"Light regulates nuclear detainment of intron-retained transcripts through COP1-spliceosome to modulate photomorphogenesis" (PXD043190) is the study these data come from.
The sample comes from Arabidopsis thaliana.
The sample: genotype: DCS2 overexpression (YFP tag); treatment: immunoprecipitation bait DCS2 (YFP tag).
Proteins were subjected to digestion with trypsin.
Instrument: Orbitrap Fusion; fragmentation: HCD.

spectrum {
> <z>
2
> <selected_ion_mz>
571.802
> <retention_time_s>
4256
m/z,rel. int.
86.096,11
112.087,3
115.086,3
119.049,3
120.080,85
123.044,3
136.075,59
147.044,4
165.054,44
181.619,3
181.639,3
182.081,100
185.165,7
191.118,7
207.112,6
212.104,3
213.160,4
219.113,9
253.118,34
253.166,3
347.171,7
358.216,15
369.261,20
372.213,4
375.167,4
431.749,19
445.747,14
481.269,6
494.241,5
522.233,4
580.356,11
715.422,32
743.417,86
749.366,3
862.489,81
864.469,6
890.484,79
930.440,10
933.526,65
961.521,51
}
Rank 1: VLRPGGYFAY
ID confidence: 0.99
Mods: none; Backbone bonds with an ion: 6 of 9; Measured neutral mass: 1141.589 Da; Specificity: one end was not made by the enzyme; Stretches of unproven order: V1-L2, P4-G6
Annotation: 86.096 L/I immonium, 112.087 R-17 immonium, 120.080 F immonium, 136.075 Y immonium, 182.081 y(1), 185.165 a(2), 191.118 FA-28 internal, 212.104 PGG internal, 213.160 b(2), 219.113 FA internal, 253.118 y(2), 253.166 b(5)-18^2, 369.261 b(3), 372.213 b(7)^2, 375.167 PGGY internal, 445.747 b(8)^2, 481.269 b(9)^2, 522.233 PGGYF internal, 580.356 b(6), 715.422 a(7), 743.417 b(7), 862.489 a(8), 890.484 b(8), 930.440 y(8), 933.526 a(9), 961.521 b(9)